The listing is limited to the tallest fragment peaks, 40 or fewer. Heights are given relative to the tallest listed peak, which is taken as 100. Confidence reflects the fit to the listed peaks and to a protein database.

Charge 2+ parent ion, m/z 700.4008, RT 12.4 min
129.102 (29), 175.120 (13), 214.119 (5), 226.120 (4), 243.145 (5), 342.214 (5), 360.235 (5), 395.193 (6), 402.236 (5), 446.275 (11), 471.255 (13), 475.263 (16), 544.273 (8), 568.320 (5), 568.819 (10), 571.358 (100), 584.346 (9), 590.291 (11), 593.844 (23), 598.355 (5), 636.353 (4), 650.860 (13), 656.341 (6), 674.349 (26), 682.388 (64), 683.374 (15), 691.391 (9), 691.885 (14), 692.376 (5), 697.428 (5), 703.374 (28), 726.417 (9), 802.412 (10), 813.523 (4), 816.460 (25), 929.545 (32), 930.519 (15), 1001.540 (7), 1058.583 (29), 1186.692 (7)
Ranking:
1. VNKELIIDDRGK (99%)
Mods: none | Precursor mass error: +2.8 ppm | Explained intensity: 46% | Bond coverage: 9 of 11 | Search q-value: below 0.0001 | Protein's organism: Methanococcus maripaludis | Order taken from the database: R10-K12
Labelled peaks:
y3: 360.235
y4: 475.263
y5: 590.291
y6: 703.374
y7: 816.460
y8: 929.545
y9: 1058.583
y10: 1186.692
y10++: 593.844
y11++: 650.860
b2: 214.119
b3: 342.214
b4: 471.255
b5: 584.346
b6: 697.428
y1-H2O: 129.102
p-H2O++: 691.391
p-NH3++: 691.885
internal NK: 243.145

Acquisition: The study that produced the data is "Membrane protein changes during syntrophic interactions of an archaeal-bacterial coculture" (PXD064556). The study's record names Nitratidesulfovibrio vulgaris str. Hildenborough and Methanococcus maripaludis S2. Recorded for this sample: treatment: monoculture; material: whole cells; medium: CCMA medium, anaerobic, 37 °C; time: stationary phase. Protein cleavage by trypsin. Note that the data were acquired on Orbitrap Exploris 480 with HCD fragmentation.